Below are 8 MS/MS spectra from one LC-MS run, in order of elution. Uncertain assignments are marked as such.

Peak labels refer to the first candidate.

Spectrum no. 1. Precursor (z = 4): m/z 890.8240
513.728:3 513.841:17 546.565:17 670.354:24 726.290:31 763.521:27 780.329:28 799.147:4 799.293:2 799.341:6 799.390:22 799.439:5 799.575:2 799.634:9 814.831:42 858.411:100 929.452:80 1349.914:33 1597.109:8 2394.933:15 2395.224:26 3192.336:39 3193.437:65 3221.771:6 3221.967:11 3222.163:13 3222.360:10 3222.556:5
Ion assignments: no ion series assigned
Proposed peptides: unknown
Measured neutral mass: 3559.267 Da

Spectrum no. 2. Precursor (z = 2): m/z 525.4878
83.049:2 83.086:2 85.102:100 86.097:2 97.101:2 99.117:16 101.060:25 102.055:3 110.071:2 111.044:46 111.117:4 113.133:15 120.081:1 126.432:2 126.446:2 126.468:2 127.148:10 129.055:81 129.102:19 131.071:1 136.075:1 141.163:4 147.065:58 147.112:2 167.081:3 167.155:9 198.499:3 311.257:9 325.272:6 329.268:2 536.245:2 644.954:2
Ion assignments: no ion series assigned
Proposed peptides: no peptide assigned
Measured neutral mass: 1048.961 Da

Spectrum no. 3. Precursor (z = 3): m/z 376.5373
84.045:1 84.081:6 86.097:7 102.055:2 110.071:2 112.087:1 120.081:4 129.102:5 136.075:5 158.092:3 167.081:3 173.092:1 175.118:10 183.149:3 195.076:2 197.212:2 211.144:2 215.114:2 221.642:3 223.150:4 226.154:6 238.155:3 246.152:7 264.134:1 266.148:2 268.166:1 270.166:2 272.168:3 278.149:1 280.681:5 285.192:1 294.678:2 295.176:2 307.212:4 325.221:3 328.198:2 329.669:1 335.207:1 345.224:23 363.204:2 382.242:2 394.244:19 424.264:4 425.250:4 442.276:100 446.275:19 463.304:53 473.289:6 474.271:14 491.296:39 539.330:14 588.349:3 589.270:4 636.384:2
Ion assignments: no ion series assigned
Proposed peptides: unidentified
Measured neutral mass: 1126.590 Da

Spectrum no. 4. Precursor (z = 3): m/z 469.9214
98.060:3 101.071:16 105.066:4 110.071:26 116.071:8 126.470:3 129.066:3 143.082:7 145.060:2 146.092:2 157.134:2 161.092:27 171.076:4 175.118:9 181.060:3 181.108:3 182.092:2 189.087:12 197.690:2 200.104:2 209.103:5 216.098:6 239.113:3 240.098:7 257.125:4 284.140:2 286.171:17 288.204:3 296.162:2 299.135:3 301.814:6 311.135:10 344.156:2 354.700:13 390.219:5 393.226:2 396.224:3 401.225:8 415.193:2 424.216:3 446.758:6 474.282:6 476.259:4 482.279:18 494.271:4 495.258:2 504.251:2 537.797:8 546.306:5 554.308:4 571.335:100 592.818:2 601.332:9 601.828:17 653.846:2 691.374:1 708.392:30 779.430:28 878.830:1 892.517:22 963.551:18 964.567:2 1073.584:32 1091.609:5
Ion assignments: no ion series assigned
Proposed peptides: no peptide assigned
Measured neutral mass: 1406.742 Da

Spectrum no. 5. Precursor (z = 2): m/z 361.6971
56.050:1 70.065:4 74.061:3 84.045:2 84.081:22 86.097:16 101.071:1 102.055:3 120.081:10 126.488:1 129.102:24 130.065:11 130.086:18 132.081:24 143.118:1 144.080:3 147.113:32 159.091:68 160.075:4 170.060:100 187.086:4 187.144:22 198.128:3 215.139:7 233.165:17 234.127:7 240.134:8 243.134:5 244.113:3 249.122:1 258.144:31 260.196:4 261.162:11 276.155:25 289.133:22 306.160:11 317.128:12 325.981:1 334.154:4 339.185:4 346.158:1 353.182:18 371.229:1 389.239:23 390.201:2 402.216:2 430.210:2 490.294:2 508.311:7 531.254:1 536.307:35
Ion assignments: no ion series assigned
Proposed peptides: unidentified
Measured neutral mass: 721.380 Da

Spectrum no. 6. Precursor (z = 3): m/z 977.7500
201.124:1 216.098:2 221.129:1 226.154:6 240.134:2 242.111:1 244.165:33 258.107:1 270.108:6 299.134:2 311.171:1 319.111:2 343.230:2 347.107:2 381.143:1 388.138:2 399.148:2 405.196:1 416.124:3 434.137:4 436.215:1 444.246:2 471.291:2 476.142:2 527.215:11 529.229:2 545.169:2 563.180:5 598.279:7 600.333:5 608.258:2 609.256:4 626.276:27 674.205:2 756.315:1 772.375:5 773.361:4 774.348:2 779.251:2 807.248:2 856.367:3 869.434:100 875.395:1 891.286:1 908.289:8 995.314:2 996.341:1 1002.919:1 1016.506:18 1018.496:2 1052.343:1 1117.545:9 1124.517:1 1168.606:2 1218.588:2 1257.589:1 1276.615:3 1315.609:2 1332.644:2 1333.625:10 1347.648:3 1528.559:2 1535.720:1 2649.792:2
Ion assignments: no ion series assigned
Proposed peptides: unassigned
Measured neutral mass: 2930.228 Da

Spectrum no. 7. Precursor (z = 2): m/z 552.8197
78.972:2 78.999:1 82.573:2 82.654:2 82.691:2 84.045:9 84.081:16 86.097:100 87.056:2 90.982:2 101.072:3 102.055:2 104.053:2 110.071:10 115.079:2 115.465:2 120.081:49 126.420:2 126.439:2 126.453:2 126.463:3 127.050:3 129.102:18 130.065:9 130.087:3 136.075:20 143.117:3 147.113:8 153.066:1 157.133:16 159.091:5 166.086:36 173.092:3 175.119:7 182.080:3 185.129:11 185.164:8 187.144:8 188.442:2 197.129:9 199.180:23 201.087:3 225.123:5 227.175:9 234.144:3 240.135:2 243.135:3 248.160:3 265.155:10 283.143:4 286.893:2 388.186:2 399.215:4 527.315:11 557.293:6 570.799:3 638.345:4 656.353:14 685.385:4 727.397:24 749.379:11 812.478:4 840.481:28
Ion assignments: no ion series assigned
Proposed peptides: no confident match
Measured neutral mass: 1103.625 Da

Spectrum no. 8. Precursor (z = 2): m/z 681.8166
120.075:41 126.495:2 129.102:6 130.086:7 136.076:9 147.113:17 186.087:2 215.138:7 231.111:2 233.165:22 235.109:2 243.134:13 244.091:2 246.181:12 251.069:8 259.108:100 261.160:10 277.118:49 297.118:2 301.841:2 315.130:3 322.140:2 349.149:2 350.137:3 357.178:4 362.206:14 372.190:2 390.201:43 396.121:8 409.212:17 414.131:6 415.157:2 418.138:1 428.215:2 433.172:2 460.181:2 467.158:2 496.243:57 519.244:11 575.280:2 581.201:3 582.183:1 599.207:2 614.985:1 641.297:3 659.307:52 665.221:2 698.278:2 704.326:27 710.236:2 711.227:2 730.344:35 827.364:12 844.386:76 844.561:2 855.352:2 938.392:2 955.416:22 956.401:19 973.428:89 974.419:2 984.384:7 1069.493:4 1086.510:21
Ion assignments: no ion series assigned
Proposed peptides: no confident match
Measured neutral mass: 1361.619 Da

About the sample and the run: Derived from Sordaria macrospora. Recorded for this sample: strain: R19027 (wild type); genotype: wild type; genome: PRJNA391581; material: mycelium; time: 7 days; medium: BMM liquid medium; method: trypsin digestion, pH 8. Proteolysis: trypsin.